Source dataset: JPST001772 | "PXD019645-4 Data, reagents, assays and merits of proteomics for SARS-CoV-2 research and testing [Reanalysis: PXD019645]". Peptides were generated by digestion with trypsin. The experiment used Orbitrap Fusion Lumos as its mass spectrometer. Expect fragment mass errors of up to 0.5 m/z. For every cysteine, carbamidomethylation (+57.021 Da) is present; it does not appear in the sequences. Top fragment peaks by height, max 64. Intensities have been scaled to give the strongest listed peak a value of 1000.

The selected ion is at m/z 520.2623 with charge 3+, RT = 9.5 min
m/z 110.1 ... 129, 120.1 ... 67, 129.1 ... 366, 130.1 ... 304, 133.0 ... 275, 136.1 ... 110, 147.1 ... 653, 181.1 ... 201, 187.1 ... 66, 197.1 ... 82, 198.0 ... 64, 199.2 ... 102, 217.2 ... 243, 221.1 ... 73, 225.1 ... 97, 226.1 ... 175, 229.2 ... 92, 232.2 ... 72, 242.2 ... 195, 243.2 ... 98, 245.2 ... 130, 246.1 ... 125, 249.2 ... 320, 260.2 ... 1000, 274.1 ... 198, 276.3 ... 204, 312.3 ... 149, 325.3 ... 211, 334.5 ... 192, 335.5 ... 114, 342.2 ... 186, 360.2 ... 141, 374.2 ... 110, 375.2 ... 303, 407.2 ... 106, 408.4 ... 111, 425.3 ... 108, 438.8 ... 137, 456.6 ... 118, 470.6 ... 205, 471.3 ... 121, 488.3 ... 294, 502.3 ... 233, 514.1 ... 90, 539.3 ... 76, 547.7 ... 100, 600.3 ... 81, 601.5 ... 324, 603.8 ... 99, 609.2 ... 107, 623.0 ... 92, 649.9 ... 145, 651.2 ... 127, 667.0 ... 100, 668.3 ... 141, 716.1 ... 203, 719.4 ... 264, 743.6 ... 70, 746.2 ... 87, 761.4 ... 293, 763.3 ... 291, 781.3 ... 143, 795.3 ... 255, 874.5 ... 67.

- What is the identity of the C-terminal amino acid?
  K, lysine.

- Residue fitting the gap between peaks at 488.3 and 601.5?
  Observed difference: 113.2. Matching residue: leucine or isoleucine (L/I). Residue mass: 113.1.

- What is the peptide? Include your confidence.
  QNGM(+15.99)HTLCLLDIK (prob. 99%)

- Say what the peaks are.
    147.1 y1
  260.2 y2
  375.2 y3
  488.3 y4
  601.5 y5
  761.4 y6
  874.5 y7
  716.1 y12^2
  129.1 y1-H2O
  242.2 y2-H2O
  225.1 b2-H2O
  226.1 b2-NH3
  471.3 y4-NH3 or b8-NH3^2
  110.1 H immonium

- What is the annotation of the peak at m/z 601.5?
  Peak at m/z 601.5, assigned y5: the last 5 residues (LLDIK), charge 1+.

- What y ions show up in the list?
  y1, y2, y3, y4, y5, y6, y7 and y12.